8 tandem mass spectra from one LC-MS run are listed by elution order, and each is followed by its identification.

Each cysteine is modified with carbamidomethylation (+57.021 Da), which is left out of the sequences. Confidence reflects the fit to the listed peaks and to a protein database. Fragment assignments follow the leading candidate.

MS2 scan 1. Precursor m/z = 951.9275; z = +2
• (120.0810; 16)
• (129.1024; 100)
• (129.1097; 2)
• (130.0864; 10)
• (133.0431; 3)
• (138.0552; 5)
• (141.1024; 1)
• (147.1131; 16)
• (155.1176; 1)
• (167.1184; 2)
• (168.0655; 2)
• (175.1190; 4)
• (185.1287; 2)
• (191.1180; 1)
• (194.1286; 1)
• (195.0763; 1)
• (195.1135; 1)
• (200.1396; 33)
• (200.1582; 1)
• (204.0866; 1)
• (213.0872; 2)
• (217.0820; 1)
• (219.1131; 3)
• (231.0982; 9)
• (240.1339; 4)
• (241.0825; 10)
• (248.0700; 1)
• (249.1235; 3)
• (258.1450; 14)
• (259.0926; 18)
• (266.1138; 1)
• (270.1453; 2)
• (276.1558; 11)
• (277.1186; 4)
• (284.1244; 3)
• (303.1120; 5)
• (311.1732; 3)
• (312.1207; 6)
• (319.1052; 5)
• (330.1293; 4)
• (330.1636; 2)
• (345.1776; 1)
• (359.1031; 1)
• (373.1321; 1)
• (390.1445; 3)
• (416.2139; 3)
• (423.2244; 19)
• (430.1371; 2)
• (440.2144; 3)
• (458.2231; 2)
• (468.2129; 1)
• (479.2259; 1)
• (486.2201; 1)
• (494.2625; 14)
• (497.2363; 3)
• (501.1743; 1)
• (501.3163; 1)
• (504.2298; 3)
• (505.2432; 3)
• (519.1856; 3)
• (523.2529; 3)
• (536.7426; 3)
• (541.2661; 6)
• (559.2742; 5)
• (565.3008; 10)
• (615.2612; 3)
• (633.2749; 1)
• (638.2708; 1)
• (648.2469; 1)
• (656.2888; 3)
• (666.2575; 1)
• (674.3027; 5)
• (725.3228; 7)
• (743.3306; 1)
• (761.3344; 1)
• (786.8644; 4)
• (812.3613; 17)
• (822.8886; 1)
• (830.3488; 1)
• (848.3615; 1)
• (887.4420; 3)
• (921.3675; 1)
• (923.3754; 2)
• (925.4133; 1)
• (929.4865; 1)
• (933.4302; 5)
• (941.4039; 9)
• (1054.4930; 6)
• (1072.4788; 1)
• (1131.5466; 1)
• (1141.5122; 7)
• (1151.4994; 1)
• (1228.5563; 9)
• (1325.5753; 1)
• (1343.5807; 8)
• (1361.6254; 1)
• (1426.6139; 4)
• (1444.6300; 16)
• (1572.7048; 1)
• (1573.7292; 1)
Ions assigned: 147.1131: y1 | 276.1558: y2 | 423.2244: y3 | 494.2625: y4 | 565.3008: y5 | 725.3228: y6 | 812.3613: y7 | 941.4039: y8 | 1054.4930: y9 | 1141.5122: y10 | 1228.5563: y11 | 1343.5807: y12 | 1444.6300: y13 | 1572.7048: y14 | 786.8644: y14++ | 259.0926: b2 | 330.1293: b3 | 458.2231: b4 | 559.2742: b5 | 674.3027: b6 | 761.3344: b7 | 848.3615: b8 | 129.1024: y1-H2O | 130.0864: y1-NH3 | 258.1450: y2-H2O | 1325.5753: y12-H2O | 1426.6139: y13-H2O | 241.0825: b2-H2O | 312.1207: b3-H2O | 440.2144: b4-H2O | 541.2661: b5-H2O | 656.2888: b6-H2O | 743.3306: b7-H2O | 830.3488: b8-H2O | 1072.4788: b10-H2O | 536.7426: b10-H2O++ | 231.0982: a2 | 191.1180: AF-CO internal | 200.1396: AK internal | 217.0820: TD internal | 219.1131: AF internal | 248.0700: SC internal | 249.1235: FE-CO internal | 277.1186: FE internal | 303.1120: CAA internal | 319.1052: SCA internal | 330.1636: SLE internal | 345.1776: KTD internal | 390.1445: SCAA internal | 416.2139: AKTD internal | 120.0810: immonium F | 133.0431: immonium C(cam)
Sequence: EEAKTDSSLESCAAFEK at M+1
Probability: 0.99
Not ruled out: n/a
Mods: only the fixed ones
Theoretical neutral mass: 1900.8360 Da
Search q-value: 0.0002

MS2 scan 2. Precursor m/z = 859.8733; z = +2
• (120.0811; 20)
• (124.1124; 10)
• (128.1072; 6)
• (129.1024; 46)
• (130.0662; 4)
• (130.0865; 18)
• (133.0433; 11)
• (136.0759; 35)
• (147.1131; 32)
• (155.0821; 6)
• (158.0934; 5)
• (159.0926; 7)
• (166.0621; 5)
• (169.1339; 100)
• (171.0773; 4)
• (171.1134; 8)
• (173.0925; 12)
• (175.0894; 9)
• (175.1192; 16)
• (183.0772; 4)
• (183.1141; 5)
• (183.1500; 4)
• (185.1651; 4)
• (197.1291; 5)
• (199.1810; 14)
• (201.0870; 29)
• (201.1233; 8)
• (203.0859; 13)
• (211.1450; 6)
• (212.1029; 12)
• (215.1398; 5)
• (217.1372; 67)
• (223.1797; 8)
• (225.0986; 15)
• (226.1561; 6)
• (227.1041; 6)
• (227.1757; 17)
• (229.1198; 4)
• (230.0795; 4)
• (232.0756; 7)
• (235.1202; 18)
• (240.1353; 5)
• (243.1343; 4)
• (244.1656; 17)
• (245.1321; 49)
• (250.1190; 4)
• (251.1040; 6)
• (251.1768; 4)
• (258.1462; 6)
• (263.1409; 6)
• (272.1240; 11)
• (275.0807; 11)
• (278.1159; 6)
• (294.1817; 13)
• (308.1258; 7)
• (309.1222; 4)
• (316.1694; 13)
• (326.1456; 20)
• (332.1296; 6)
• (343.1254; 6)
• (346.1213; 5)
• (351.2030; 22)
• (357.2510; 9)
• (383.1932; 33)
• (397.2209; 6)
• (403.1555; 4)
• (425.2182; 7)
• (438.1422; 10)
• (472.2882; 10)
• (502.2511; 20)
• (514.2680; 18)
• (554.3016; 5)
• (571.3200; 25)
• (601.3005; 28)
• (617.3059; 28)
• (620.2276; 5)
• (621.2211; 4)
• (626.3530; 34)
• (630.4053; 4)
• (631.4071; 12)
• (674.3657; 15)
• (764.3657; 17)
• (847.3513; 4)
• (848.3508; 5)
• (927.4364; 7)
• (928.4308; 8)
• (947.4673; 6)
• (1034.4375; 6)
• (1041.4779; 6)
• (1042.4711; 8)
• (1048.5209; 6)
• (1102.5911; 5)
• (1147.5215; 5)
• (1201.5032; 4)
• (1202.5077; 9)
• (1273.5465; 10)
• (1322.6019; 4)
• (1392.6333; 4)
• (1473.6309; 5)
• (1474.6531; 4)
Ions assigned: 147.1131: y1 | 294.1817: y2 | 351.2030: y3 | 514.2680: y4 | 601.3005: y5 | 764.3657: y6 | 927.4364: y7 | 1041.4779: y8 | 1201.5032: y9 | 245.1321: b2 | 316.1694: b3 | 129.1024: y1-H2O | 130.0865: y1-NH3 | 217.1372: a2 | 272.1240: AEA internal | 308.1258: SYG internal | 332.1296: MAE internal | 346.1213: ACN internal | 120.0811: immonium F | 133.0433: immonium C(cam) | 136.0759: immonium Y | 1202.5077: y9 13C
Sequence: LMAEACNYYSYGFK at M+2
Probability: 0.90
Not ruled out: n/a
Mods: only the fixed ones
Theoretical neutral mass: 1715.7324 Da
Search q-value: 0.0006

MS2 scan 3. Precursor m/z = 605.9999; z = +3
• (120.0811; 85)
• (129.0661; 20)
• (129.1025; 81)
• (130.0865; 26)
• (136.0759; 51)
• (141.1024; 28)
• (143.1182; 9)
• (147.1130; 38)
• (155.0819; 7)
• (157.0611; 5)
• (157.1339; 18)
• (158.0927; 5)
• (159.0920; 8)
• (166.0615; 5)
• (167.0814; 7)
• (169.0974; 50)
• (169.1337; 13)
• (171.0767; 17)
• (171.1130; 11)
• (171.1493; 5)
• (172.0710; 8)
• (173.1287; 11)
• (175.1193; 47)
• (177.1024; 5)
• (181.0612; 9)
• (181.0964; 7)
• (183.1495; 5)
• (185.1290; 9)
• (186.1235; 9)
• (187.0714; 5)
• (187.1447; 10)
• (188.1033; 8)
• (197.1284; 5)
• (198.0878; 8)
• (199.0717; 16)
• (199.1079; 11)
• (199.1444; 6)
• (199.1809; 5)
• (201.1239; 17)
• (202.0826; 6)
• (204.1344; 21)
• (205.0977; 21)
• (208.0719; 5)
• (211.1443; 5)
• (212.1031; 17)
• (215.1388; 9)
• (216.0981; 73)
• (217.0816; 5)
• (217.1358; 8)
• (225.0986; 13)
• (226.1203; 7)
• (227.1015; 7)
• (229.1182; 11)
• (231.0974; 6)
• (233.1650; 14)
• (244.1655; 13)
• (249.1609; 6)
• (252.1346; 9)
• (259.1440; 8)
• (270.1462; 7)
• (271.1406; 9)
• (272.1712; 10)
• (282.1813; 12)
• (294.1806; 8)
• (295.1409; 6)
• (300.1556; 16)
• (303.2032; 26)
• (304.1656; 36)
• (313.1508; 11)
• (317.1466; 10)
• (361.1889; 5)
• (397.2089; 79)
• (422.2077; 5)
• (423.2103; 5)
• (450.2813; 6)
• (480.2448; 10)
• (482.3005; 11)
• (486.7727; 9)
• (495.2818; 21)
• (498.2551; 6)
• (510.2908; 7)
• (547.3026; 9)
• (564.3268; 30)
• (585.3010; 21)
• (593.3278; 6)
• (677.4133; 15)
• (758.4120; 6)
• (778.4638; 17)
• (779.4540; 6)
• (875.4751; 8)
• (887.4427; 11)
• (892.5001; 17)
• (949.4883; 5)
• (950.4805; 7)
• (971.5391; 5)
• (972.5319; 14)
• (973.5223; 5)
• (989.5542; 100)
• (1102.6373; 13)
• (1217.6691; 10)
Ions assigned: 175.1193: y1 | 450.2813: y3 | 564.3268: y4 | 677.4133: y5 | 778.4638: y6 | 892.5001: y7 | 989.5542: y8 | 495.2818: y8++ | 1102.6373: y9 | 1217.6691: y10 | 216.0981: b2 | 317.1466: b3 | 158.0927: y1-NH3 | 547.3026: y4-NH3 | 875.4751: y7-NH3 | 971.5391: y8-H2O | 972.5319: y8-NH3 | 486.7727: y8-NH3++ | 198.0878: b2-H2O | 199.0717: b2-NH3 | 188.1033: a2 | 252.1346: TPA-H2O internal | 270.1462: TPA internal | 282.1813: PAL internal | 295.1409: NTP-H2O internal | 300.1556: ALD internal | 313.1508: NTP internal | 397.2089: PALD internal | 510.2908: PALDI internal | 120.0811: immonium F
Sequence: TNTPALDIPNTINFKR at M+1
Probability: 0.99
Not ruled out: n/a
Mods: none
Theoretical neutral mass: 1813.9686 Da
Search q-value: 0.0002

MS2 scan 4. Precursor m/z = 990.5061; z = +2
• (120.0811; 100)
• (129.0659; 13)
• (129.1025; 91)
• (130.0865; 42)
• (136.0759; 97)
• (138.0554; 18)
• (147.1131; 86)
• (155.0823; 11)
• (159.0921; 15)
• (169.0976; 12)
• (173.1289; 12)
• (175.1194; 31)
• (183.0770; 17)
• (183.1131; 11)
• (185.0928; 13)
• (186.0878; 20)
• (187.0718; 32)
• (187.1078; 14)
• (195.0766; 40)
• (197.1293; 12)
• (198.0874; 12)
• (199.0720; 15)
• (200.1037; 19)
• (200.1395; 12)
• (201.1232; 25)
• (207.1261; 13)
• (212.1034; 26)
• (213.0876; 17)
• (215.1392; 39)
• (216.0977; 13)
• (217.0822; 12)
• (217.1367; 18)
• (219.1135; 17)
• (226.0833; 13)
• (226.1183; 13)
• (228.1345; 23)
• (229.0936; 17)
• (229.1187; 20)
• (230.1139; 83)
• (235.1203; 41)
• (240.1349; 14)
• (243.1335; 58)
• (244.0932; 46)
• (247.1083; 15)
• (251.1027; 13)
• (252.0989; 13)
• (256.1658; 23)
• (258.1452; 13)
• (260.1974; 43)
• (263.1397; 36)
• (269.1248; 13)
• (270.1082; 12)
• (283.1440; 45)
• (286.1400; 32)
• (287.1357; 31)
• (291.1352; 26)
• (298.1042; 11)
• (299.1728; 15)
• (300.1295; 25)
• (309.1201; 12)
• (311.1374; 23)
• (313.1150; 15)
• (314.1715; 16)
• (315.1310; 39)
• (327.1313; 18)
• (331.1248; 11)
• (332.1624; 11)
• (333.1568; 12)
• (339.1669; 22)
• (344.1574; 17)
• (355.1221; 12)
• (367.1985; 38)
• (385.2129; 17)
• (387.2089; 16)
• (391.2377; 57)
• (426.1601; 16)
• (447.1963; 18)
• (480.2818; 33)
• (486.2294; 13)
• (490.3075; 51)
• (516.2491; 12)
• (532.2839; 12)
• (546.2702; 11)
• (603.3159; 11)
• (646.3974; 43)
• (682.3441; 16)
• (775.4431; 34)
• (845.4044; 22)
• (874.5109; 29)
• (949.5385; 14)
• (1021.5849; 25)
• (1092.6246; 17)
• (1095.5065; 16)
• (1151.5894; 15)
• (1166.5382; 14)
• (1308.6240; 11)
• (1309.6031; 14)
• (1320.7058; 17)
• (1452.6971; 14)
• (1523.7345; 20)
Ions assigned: 147.1131: y1 | 260.1974: y2 | 391.2377: y3 | 490.3075: y4 | 646.3974: y6 | 775.4431: y7 | 874.5109: y8 | 1021.5849: y9 | 1092.6246: y10 | 1320.7058: y12 | 230.1139: b2 | 287.1357: b3 | 344.1574: b4 | 129.1025: y1-H2O | 130.0865: y1-NH3 | 212.1034: b2-H2O | 213.0876: b2-NH3 | 269.1248: b3-H2O | 270.1082: b3-NH3 | 327.1313: b4-NH3 | 226.0833: GGE-H2O internal | 244.0932: GGE internal | 256.1658: GVV internal | 286.1400: VEG internal | 300.1295: NNA internal | 331.1248: GGES internal | 333.1568: NAF internal | 387.2089: GVVM internal | 447.1963: NNAF internal | 120.0811: immonium F
Sequence: TQGGESVNNAFVEGVVMIK at M+1
Probability: 0.99
Not ruled out: n/a
Mods: none
Theoretical neutral mass: 1977.9830 Da
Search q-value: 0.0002

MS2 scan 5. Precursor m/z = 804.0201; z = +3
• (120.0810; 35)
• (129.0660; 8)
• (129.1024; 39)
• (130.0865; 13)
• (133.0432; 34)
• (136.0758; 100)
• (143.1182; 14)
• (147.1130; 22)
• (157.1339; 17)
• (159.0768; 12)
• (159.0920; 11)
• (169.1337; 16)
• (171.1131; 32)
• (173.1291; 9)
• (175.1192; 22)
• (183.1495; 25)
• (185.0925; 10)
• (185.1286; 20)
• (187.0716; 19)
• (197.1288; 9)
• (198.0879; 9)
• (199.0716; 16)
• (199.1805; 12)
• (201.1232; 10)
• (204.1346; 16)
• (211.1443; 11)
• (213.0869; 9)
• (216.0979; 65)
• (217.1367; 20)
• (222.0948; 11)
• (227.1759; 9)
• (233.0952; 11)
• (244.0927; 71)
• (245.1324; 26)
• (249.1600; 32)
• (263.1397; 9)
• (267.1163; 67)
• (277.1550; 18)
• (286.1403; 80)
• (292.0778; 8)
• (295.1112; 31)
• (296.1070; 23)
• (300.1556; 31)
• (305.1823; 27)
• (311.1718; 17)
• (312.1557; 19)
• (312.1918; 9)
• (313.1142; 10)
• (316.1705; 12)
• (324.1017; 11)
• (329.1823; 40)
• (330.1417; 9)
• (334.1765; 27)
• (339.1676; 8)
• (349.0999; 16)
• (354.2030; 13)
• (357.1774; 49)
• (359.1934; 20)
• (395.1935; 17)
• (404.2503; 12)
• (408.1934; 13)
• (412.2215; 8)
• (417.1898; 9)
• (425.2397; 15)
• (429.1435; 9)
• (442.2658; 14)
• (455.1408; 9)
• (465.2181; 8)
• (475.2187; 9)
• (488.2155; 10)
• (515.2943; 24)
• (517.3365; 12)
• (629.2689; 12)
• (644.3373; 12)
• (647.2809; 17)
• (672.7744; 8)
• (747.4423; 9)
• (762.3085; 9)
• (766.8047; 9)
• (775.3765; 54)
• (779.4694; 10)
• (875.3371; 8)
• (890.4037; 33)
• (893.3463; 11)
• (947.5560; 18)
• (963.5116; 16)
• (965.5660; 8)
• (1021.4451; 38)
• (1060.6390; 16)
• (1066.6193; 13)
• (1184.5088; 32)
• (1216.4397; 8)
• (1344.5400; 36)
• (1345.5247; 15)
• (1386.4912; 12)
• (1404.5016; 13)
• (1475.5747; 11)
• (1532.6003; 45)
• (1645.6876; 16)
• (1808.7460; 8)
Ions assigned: 147.1130: y1 | 359.1934: y3 | 515.2943: y4 | 644.3373: y5 | 775.3765: y6 | 890.4037: y7 | 1021.4451: y8 | 1184.5088: y9 | 1344.5400: y10 | 672.7744: y10++ | 1475.5747: y11 | 1532.6003: y12 | 766.8047: y12++ | 1645.6876: y13 | 1808.7460: y14 | 171.1131: b2 | 286.1403: b3 | 357.1774: b4 | 129.1024: y1-H2O | 130.0865: y1-NH3 | 339.1676: b4-H2O | 143.1182: a2 | 329.1823: a4 | 244.0927: GDA internal | 300.1556: DAL internal | 316.1705: ALM internal | 334.1765: YLG internal | 349.0999: GMC internal | 408.1934: LMY internal | 417.1898: MER internal | 455.1408: MCY internal | 465.2181: MYLG internal | 133.0432: immonium C(cam) | 136.0758: immonium Y
Sequence: IGDALMYLGMCYMDMERPDK at M+1
Probability: 0.99
Not ruled out: n/a
Mods: only the fixed ones
Theoretical neutral mass: 2408.0343 Da
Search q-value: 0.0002

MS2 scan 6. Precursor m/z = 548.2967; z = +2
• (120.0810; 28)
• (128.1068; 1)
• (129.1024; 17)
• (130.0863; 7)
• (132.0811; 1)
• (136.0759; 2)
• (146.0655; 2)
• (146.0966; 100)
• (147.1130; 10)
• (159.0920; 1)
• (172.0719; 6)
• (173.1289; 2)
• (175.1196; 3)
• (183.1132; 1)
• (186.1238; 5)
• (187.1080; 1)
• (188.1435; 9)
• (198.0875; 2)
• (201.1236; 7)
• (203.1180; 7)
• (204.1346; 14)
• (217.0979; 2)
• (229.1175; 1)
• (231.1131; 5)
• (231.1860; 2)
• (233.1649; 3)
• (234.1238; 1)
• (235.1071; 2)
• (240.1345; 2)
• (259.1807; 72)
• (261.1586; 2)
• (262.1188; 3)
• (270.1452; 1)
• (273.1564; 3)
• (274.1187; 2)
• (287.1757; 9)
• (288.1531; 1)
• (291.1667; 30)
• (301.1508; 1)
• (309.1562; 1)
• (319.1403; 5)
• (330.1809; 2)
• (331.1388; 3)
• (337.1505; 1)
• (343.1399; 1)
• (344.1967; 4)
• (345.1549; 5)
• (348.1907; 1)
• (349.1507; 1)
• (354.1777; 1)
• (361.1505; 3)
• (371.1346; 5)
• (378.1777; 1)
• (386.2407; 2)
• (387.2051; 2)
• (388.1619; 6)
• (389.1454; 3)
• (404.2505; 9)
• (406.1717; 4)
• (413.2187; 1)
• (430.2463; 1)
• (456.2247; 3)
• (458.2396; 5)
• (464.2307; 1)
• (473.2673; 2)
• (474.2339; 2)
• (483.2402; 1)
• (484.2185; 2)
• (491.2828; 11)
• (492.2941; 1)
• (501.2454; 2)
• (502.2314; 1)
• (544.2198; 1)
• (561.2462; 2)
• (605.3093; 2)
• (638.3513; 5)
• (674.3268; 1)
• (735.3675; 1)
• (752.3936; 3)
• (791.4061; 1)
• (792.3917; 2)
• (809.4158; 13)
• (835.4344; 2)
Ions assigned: 147.1130: y1 | 204.1346: y2 | 291.1667: y3 | 404.2505: y4 | 491.2828: y5 | 638.3513: y6 | 752.3936: y7 | 809.4158: y8 | 287.1757: b2 | 344.1967: b3 | 458.2396: b4 | 605.3093: b5 | 129.1024: y1-H2O | 130.0863: y1-NH3 | 186.1238: y2-H2O | 187.1080: y2-NH3 | 273.1564: y3-H2O | 386.2407: y4-H2O | 473.2673: y5-H2O | 735.3675: y7-NH3 | 791.4061: y8-H2O | 792.3917: y8-NH3 | 674.3268: b6-H2O | 259.1807: a2 | 430.2463: a4 | 172.0719: GN internal | 173.1289: SL-CO internal | 183.1132: SL-H2O internal | 201.1236: SL internal | 217.0979: FS-H2O internal | 234.1238: NF-CO internal | 235.1071: FS internal | 262.1188: NF internal | 270.1452: SLS-H2O internal | 288.1531: SLS internal | 319.1403: FGN internal | 330.1809: FSL-H2O internal | 331.1388: NFS-H2O internal | 348.1907: FSL internal | 349.1507: NFS internal | 406.1717: GNFS internal | 120.0810: immonium F
Sequence: [Delta:H(2)C(2)]-LFGNFSLSGK
Probability: 0.90
Not ruled out: n/a
Mods: an acetaldehyde adduct on the N-terminus
Theoretical neutral mass: 1094.5760 Da
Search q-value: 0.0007

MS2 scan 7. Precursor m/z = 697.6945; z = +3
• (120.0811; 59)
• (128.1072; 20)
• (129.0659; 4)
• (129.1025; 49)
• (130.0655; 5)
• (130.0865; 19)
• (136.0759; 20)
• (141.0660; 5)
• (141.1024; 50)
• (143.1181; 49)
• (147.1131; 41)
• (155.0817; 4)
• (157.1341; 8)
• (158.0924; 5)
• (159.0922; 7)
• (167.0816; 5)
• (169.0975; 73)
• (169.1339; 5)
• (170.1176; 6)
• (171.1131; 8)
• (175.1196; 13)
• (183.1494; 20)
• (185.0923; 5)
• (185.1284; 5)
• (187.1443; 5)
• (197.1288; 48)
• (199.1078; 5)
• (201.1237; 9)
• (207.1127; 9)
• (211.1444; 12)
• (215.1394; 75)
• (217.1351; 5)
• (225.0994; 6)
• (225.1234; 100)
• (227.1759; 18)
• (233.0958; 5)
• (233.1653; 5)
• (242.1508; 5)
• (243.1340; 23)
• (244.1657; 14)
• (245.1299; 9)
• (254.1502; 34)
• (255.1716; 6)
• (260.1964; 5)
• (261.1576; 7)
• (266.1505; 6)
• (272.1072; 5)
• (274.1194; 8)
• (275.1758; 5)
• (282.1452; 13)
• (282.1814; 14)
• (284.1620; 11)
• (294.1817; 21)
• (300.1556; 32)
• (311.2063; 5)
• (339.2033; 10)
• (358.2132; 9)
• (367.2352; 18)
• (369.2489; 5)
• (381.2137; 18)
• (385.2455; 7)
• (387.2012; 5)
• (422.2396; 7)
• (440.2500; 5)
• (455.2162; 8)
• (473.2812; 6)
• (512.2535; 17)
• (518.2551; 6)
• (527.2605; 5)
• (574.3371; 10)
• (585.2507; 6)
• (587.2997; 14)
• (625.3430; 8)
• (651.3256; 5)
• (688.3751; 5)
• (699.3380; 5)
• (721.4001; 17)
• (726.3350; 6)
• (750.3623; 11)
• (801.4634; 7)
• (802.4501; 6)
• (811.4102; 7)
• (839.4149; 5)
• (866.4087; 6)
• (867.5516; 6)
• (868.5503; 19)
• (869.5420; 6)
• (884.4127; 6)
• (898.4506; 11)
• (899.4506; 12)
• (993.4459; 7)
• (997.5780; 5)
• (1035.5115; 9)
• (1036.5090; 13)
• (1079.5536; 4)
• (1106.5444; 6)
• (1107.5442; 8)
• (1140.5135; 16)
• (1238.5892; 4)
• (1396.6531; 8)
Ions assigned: 147.1131: y1 | 294.1817: y2 | 381.2137: y3 | 512.2535: y4 | 625.3430: y5 | 811.4102: y6 | 898.4506: y7 | 1035.5115: y8 | 518.2551: y8++ | 1106.5444: y9 | 243.1340: b2 | 300.1556: b3 | 129.1025: y1-H2O | 130.0865: y1-NH3 | 225.1234: b2-H2O | 282.1452: b3-H2O | 215.1394: a2 | 242.1508: ALG internal | 282.1814: IPA internal | 339.2033: GIPA internal | 387.2012: SWI internal | 440.2500: PALGT internal | 120.0811: immonium F | 159.0922: immonium W | 899.4506: y7 13C | 1036.5090: y8 13C | 1107.5442: y9 13C
Sequence: ELGIPALGTMAHSWIMSFK at M+2
Probability: 0.99
Not ruled out: n/a
Mods: none
Theoretical neutral mass: 2088.0536 Da
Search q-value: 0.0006

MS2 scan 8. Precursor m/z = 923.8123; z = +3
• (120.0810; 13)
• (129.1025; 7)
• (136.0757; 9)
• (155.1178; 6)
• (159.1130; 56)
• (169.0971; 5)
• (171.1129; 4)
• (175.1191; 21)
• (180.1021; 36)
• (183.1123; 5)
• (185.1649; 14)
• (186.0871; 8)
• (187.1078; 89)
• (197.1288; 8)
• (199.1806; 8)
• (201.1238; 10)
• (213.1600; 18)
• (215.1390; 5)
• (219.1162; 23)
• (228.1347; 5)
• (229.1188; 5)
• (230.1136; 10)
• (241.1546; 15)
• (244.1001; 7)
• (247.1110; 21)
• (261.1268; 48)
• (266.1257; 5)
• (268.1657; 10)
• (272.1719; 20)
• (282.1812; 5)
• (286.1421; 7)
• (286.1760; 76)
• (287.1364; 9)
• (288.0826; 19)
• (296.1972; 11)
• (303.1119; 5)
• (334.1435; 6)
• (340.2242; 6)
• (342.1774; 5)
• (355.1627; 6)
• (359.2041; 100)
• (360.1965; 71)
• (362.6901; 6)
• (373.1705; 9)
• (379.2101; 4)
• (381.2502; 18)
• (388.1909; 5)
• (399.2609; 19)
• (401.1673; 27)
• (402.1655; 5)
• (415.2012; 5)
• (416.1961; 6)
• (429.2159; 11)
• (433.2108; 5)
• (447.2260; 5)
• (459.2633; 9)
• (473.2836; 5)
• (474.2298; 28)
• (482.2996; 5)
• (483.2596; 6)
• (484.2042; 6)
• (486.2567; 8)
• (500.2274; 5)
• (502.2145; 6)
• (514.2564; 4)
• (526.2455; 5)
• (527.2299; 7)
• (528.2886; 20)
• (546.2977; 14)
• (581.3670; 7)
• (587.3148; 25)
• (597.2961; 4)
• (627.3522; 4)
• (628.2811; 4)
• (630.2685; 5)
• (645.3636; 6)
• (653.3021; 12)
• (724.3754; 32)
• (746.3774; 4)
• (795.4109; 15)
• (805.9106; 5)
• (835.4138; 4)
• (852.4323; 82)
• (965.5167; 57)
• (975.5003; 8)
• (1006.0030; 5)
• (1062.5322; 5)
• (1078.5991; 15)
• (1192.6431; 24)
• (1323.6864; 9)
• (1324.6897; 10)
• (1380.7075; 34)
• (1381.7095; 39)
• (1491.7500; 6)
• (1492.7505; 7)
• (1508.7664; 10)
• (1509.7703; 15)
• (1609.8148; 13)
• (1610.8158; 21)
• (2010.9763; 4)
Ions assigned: 175.1191: y1 | 272.1719: y2 | 359.2041: y3 | 474.2298: y4 | 587.3148: y5 | 724.3754: y6 | 362.6901: y6++ | 795.4109: y7 | 852.4323: y8 | 965.5167: y9 | 483.2596: y9++ | 1078.5991: y10 | 1192.6431: y11 | 1323.6864: y12 | 1380.7075: y13 | 1508.7664: y14 | 1609.8148: y15 | 187.1078: b2 | 286.1760: b3 | 399.2609: b4 | 546.2977: b5 | 645.3636: b6 | 342.1774: y3-NH3 | 835.4138: y8-NH3 | 1491.7500: y14-NH3 | 746.3774: y14-NH3++ | 169.0971: b2-H2O | 268.1657: b3-H2O | 381.2502: b4-H2O | 482.2996: b5-CH4SO | 528.2886: b5-H2O | 581.3670: b6-CH4SO | 627.3522: b6-H2O | 159.1130: a2 | 171.1129: LG internal | 185.1649: VL-CO internal | 186.0871: QG internal | 197.1288: IT-H2O internal | 201.1238: DI-CO internal | 213.1600: VL internal | 215.1390: IT internal | 219.1162: M[Oxidation]V-CO internal | 228.1347: NI internal | 229.1188: DI internal | 230.1136: TQ internal | 247.1110: M[Oxidation]V internal | 261.1268: LM[Oxidation] internal | 266.1257: GAH internal | 286.1421: LGD internal | 287.1364: TQG internal | 288.0826: GDD internal | 303.1119: GMN internal | 360.1965: VLM[Oxidation] internal | 379.2101: IGAH internal | 401.1673: LGDD internal | 416.1961: GMNI internal | 459.2633: VVLM[Oxidation] internal | 1324.6897: y12 13C | 1381.7095: y13 13C | 1492.7505: y14-NH3 13C | 1509.7703: y14 13C | 1610.8158: y15 13C
Sequence: SVVLM[Oxidation]VLGDDITQGMNIIGAHIDSPR at M+2
Probability: 0.98
Not ruled out: n/a
Mods: oxidation on M5
Theoretical neutral mass: 2766.4044 Da
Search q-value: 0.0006

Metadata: Sampled organism(s): Treponema denticola ATCC 35405. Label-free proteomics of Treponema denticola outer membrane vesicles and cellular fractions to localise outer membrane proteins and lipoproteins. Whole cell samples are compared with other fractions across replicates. Digested with trypsin. The instrument in this experiment was Q Exactive; ions were fragmented by HCD.